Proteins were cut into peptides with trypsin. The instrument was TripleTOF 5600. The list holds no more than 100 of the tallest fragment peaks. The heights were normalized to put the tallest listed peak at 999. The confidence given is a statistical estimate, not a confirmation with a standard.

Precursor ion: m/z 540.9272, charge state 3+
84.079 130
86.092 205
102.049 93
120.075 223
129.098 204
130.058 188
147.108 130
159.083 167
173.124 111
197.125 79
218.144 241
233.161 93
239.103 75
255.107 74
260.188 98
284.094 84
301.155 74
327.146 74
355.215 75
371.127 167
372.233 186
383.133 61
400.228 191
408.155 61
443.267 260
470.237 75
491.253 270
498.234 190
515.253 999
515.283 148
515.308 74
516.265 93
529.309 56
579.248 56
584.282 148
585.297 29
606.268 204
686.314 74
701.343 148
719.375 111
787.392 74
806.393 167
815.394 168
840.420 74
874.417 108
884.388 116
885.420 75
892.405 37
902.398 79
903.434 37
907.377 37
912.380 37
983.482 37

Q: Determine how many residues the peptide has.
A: Number of residues: 15.

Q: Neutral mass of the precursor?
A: Computed: 1619.760 Da. Method: (m/z − 1.00728) × 3.

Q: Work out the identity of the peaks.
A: 372.23 -> a4, 400.23 -> b4, 491.25 -> y5, 498.23 -> b5-NH3, 515.25 -> b5, 606.27 -> y6, 701.34 -> b6, 806.39 -> y8, 815.39 -> b7, 874.42 -> a8, 884.39 -> b8-H2O, 902.40 -> b8

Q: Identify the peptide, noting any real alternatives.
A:
1. RSGVDWNSLDGSEAK (0.99)

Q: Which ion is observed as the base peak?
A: The peak at m/z 515.253 is b5: the first 5 residues (RSGVD), charge 1+.

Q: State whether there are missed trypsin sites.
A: The enzyme failed to cut after R1, giving a count of 1.

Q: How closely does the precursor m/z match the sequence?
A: Error +3.6 ppm vs. calculated m/z 540.9253.

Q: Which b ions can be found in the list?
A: b4, b5, b6, b7 and b8.